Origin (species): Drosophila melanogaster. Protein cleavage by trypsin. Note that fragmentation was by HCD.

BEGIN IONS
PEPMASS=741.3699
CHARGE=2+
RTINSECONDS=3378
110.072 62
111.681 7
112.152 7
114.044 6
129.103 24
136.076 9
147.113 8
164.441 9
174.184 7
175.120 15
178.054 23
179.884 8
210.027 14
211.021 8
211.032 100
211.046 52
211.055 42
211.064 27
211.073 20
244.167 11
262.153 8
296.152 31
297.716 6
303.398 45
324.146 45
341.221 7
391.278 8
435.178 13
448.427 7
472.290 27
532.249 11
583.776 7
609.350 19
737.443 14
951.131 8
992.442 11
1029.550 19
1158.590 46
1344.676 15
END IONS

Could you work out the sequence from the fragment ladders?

The precursor m/z of 741.3699 at charge 2+ translates to a neutral mass of 1480.725 Da.

Series: y; read from: C-terminus; start: water plus a proton (19.018):
y1 175.120: +156.102 = R
y2 262.153: +87.033 = S
y4 472.290: +210.137 = a gap that fits L/I + P (order open)
y5 609.350: +137.060 = H
y6 737.443: +128.093 = K
y8 1029.550: +292.107 = a gap that fits E + Y (order open)
y9 1158.590: +129.040 = E
y10 1344.676: +186.086 = W
Going from the last y ion to the whole peptide (MH+): 137.06 = H

So far the sequence reads HWE[292.107]KH[210.137]SR, with masses in place of the unread parts.

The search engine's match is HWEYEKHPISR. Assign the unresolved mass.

292.107 = YE (calculated 292.106)
210.137 = PI (calculated 210.137)
Whole peptide: calculated 1480.721 Da, measured 1480.725.

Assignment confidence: almost certain, 99%
Peak identities: 110.072 (immonium H), 1158.590 (y9), 324.146 (b2), 296.152 (a2), 472.290 (y4), 609.350 (y5), 1029.550 (y8), 1344.676 (y10), 175.120 (y1), 737.443 (y6), 435.178 (b3-18), 992.442 (b7-18), 136.076 (immonium Y), 262.153 (y2)